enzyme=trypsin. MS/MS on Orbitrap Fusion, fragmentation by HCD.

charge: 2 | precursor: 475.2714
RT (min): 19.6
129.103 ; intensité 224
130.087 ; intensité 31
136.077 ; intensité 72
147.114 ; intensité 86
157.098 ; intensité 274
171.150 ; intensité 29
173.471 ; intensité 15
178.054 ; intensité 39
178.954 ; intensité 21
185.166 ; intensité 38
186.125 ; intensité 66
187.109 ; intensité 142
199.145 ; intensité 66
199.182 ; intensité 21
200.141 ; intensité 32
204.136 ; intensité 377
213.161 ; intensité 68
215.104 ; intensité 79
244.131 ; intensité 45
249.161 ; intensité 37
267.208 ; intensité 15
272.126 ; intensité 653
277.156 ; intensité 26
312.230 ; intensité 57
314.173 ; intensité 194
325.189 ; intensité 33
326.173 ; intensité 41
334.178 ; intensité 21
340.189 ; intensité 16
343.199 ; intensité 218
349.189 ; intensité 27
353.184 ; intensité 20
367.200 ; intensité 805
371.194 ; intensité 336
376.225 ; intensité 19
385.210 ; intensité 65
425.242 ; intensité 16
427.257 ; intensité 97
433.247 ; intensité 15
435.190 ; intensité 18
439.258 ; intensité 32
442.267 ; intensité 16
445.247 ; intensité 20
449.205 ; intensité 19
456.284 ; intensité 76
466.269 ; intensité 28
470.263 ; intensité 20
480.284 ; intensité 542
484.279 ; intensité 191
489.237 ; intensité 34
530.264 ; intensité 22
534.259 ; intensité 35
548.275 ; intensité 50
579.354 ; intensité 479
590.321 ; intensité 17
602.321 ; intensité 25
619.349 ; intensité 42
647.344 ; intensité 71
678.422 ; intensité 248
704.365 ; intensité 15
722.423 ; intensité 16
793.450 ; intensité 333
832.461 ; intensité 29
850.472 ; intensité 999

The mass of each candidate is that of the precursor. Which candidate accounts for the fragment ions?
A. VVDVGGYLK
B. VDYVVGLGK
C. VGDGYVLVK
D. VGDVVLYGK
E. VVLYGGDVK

Option: D; peptide: VGDVVLYGK.

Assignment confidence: very high, 99%
Marked peaks: a2 (129.10); y1-NH3 (130.09); immonium Y (136.08); y1 (147.11); b2 (157.10); internal VV-CO (171.15); internal VL-CO (185.17); y2-H2O (186.13); y2-NH3 (187.11); internal VV (199.15); y2 (204.14); internal VL (213.16); internal DV (215.10); a3 (244.13); internal LY-CO (249.16); b3 (272.13); internal LY (277.16); internal VVL (312.23); internal DVV (314.17); internal LYG (334.18); a4 (343.20); y3-H2O (349.19); b4-H2O (353.18); y3 (367.20); b4 (371.19); internal VLY (376.23); internal DVVL (427.26); internal VLYG (433.25); a5 (442.27); precursor-H2O^2 (466.27); b5 (470.26); y4 (480.28); y5 (579.35); y6 (678.42); y7 (793.45); y8-H2O (832.46); y8 (850.47)